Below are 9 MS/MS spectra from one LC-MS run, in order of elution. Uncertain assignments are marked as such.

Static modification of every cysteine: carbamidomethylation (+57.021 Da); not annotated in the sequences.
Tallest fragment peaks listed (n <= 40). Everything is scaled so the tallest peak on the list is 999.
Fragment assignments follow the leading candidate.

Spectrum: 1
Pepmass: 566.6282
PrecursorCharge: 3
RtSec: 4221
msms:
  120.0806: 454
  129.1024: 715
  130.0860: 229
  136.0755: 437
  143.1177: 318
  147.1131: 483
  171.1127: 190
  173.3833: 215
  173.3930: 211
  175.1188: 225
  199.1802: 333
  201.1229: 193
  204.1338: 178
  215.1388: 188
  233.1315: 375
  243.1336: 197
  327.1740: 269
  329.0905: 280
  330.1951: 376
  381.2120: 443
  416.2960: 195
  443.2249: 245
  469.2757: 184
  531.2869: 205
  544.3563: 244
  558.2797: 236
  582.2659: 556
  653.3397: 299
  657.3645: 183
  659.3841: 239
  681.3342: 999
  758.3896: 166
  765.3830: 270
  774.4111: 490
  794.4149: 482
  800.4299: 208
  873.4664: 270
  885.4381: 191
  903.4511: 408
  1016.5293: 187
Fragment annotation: 147.1131 y1 +K, 416.2960 y3 +IR, 544.3563 y4 +Q, 659.3841 y5 +D, 330.1951 y5++, 774.4111 y6 +D, 903.4511 y7 +E, 1016.5293 y8 +L, 582.2659 b4, 681.3342 b5 +V, 794.4149 b6 +L, 129.1024 y1-H2O, 130.0860 y1-NH3, 885.4381 y7-H2O, 443.2249 y7-H2O++, 758.3896 y12-H2O++, 653.3397 a5, 215.1388 int. LE-CO, 243.1336 int. LE, 120.0806 imm(F), 136.0755 imm(Y)
Candidate peptides:
1) YRDFVLEDDQIRK via the M+1 peak (0.99)
Modifications: none

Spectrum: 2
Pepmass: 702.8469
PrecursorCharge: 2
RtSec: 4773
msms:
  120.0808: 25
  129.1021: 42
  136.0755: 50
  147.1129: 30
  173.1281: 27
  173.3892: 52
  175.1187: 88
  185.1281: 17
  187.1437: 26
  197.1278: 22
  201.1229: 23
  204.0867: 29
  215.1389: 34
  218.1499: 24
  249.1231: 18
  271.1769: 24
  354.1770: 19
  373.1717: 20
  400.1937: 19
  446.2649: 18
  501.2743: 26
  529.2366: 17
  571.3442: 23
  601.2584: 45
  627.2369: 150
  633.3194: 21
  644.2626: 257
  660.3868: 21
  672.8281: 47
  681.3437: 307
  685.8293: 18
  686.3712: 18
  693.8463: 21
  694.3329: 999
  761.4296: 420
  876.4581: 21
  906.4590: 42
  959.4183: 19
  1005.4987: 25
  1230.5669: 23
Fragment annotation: 175.1187 y1 +R, 761.4296 y7, 876.4581 y8 +D, 1005.4987 y9 +E, 400.1937 b3 +[+43.0058]-RAE, 529.2366 b4 +E, 644.2626 b5 +D, 959.4183 b8 +PAF, 1230.5669 b11 +ASI, 271.1769 y2-NH3, 627.2369 b5-NH3, 693.8463 precursor-H2O++, 694.3329 precursor-NH3++, 173.1281 int. SI-CO, 201.1229 int. SI, 120.0808 imm(F)
Candidate peptides:
1) [+43.0058]-RAEEDPAFASIR (0.35)
2) anything else (0.65)

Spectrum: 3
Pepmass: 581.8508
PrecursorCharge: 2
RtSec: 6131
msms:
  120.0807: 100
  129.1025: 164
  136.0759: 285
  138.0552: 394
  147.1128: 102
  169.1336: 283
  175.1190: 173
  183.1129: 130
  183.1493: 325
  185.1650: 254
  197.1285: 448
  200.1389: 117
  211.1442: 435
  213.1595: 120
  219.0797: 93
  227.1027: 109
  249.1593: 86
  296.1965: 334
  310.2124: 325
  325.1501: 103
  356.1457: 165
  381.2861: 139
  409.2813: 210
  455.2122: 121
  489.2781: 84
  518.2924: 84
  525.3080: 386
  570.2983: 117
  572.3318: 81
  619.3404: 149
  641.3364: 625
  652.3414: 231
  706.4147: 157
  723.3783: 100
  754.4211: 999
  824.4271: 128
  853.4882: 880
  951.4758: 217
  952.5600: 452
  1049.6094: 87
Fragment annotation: 175.1190 y1 +R, 570.2983 y5, 641.3364 y6 +A, 754.4211 y7 +L, 853.4882 y8 +V, 952.5600 y9 +V, 1049.6094 y10 +P, 525.3080 y10++, 211.1442 b2 +LP, 310.2124 b3 +V, 409.2813 b4 +V, 183.1493 a2, 381.2861 a4, 169.1336 int. PV-CO, 185.1650 int. VL-CO, 197.1285 int. PV, 213.1595 int. VL, 296.1965 int. PVV
Candidate peptides:
1) LPVVLAN[-17.0265]GQIR (0.50)
2) LPVVLANGQ[-17.0265]IR (0.20)
3) anything else (0.30)
Too few site-determining ions to place the modification firmly.

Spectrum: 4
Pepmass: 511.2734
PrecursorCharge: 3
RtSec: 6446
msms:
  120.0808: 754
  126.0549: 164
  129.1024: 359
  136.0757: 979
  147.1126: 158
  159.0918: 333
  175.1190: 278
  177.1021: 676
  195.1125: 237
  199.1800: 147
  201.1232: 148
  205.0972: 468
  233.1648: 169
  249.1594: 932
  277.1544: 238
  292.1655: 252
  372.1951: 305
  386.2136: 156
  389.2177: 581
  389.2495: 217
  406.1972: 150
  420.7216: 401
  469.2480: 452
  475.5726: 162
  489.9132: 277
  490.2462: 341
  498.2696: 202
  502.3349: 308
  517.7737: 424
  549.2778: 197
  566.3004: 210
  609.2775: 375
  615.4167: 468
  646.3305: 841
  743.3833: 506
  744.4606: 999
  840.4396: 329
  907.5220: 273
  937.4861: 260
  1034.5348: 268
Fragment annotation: 175.1190 y1 +R, 386.2136 y4 +GPG, 549.2778 y5 +Y, 646.3305 y6 +P, 743.3833 y7 +P, 372.1951 y7++, 840.4396 y8 +P, 420.7216 y8++, 937.4861 y9 +P, 469.2480 y9++, 1034.5348 y10 +P, 517.7737 y10++, 566.3004 y11++ +P, 205.0972 b2 +GF, 498.2696 b5 +VPP, 177.1021 a2, 195.1125 int. PP, 292.1655 int. PPP, 389.2177 int. PPPP, 120.0808 imm(F), 136.0757 imm(Y)
Candidate peptides:
1) GFVPPPPPPPYGPGR (0.99)
Modifications: none

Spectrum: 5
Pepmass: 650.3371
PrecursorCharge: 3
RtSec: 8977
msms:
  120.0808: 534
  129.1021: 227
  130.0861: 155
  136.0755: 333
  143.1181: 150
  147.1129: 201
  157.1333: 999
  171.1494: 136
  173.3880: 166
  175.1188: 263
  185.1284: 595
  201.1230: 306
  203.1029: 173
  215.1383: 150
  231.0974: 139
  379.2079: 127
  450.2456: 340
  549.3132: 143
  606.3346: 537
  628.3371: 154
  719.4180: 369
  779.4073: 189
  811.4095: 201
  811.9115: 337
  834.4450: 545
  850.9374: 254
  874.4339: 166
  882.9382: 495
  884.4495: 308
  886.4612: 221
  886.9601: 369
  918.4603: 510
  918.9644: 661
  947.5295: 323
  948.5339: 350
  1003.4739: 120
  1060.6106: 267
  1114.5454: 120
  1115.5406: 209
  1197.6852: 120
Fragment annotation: 175.1188 y1 +R, 379.2079 y3 +GF, 450.2456 y4 +A, 549.3132 y5 +V, 606.3346 y6 +G, 719.4180 y7 +I, 834.4450 y8 +D, 947.5295 y9 +I, 1060.6106 y10 +L, 811.4095 y14++, 882.9382 y15++ +E[+14.0157], 918.4603 y16++ +A, 185.1284 b2 +IA, 779.4073 y14-CH4SO++, 850.9374 y15-CH4SO++, 886.4612 y16-CH4SO++, 157.1333 a2, 120.0808 imm(F), 136.0755 imm(Y), 811.9115 y14++ iso1, 886.9601 y16-CH4SO++ iso1, 918.9644 y16++ iso1, 948.5339 y9 iso1
Candidate peptides:
1) IAE[+14.0157]YM[+15.9949]NHLIDIGVAGFR (0.85)
2) anything else (0.15)
Modifications: methylation on E3 and oxidation on M5

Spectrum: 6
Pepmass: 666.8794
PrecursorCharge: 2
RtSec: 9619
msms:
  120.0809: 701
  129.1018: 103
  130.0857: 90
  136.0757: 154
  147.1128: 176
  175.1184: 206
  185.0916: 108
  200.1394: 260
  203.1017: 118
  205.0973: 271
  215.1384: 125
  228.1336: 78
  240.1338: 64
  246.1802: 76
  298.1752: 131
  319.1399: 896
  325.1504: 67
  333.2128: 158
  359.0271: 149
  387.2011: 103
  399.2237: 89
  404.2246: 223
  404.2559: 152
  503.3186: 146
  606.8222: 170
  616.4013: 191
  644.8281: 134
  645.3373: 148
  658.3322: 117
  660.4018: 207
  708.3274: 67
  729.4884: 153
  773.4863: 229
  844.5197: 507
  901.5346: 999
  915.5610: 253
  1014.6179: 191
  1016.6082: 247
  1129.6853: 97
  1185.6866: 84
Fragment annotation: no ion series assigned
Candidate peptides: none found

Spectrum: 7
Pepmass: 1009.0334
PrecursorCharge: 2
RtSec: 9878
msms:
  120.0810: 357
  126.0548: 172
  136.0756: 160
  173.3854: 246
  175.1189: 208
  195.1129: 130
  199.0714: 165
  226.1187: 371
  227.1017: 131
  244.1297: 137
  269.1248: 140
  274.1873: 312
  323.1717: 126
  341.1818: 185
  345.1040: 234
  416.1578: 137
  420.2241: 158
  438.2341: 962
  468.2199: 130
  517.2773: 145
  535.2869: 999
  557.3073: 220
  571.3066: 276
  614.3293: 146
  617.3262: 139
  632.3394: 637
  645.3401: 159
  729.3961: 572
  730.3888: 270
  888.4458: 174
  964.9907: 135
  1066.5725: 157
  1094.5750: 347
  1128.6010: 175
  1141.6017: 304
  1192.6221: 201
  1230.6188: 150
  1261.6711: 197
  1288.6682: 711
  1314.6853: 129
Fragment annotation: 244.1297 y2 +QP, 341.1818 y3 +P, 438.2341 y4 +P, 535.2869 y5 +P, 632.3394 y6 +P, 729.3961 y7 +P, 195.1129 b2 +PP, 557.3073 b6, 1141.6017 b12, 1288.6682 b13 +F, 226.1187 y2-H2O, 227.1017 y2-NH3, 323.1717 y3-H2O, 420.2241 y4-H2O, 517.2773 int. PPPPQ, 614.3293 int. PPPPPQ, 120.0810 imm(F), 136.0756 imm(Y)
Candidate peptides:
1) PPPPPAPYGPGIFPPPPPQP (0.90)
Modifications: none

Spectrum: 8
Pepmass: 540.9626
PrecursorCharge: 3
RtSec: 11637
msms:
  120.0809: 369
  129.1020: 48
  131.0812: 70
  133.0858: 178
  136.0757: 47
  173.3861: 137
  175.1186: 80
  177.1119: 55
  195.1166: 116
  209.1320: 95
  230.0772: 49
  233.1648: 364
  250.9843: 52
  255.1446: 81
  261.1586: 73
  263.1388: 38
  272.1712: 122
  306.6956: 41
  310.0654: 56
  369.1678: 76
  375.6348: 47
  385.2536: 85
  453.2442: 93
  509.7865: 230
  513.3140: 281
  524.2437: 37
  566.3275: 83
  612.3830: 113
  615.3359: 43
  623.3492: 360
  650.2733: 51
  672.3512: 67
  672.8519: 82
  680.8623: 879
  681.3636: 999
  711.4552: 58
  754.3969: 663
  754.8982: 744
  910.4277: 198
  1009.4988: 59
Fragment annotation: 175.1186 y1 +R, 272.1712 y2 +P, 385.2536 y3 +I, 513.3140 y4 +Q, 612.3830 y5 +V, 306.6956 y5++, 711.4552 y6 +V, 453.2442 y8++ +GD[+21.9819], 509.7865 y9++ +L, 566.3275 y10++ +I, 623.3492 y11++ +N, 680.8623 y12++ +D, 754.3969 y13++ +F, 261.1586 b2 +LF, 910.4277 b8, 1009.4988 b9 +V, 255.1446 y2-NH3, 672.3512 y12-NH3++, 233.1648 a2, 230.0772 int. DN, 120.0809 imm(F), 672.8519 y12-NH3++ iso1, 681.3636 y12++ iso1, 754.8982 y13++ iso1
Candidate peptides:
1) LFDNILGDVVQIPR, carrying a sodium ion in place of a proton (+21.982 Da) at an undetermined site (0.90)

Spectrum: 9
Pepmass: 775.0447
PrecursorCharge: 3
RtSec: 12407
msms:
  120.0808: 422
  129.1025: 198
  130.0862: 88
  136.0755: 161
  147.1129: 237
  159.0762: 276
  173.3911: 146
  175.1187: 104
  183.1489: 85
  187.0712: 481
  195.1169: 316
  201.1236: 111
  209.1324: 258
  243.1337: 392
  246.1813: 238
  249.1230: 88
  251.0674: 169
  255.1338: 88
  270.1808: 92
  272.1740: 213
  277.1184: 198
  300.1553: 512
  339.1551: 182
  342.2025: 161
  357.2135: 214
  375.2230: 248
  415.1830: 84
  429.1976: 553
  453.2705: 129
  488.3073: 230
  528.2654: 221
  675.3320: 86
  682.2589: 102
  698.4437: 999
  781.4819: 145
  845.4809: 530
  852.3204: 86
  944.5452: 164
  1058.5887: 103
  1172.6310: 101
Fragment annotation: 147.1129 y1 +K, 246.1813 y2 +V, 375.2230 y3 +E, 488.3073 y4 +L, 698.4437 y6 +PL, 845.4809 y7 +M[+15.9949], 944.5452 y8 +V, 1058.5887 y9 +N, 129.1025 y1-H2O, 130.0862 y1-NH3, 357.2135 y3-H2O, 781.4819 y7-CH4SO, 342.2025 int. LEV, 453.2705 int. PLLE, 120.0808 imm(F)
Candidate peptides:
1) EALEVFEEAMN[+0.9840]NVM[+15.9949]PLLEVK via the M+1 peak (0.55)
2) EALEVFEEAMNNVM[+15.9949]PLLEVK via the M+2 peak (0.30)
3) anything else (0.15)
The 1 Da shift has two readings: isotope or deamidation.

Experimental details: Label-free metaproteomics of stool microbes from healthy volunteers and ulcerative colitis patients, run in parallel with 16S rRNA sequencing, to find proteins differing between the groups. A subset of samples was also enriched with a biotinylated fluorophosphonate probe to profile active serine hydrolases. Conditions of this sample: organism: human gut microbiota; material: fecal microbes (stool). Cleaved with trypsin. MS2 spectra: HCD, acquired on Orbitrap Fusion.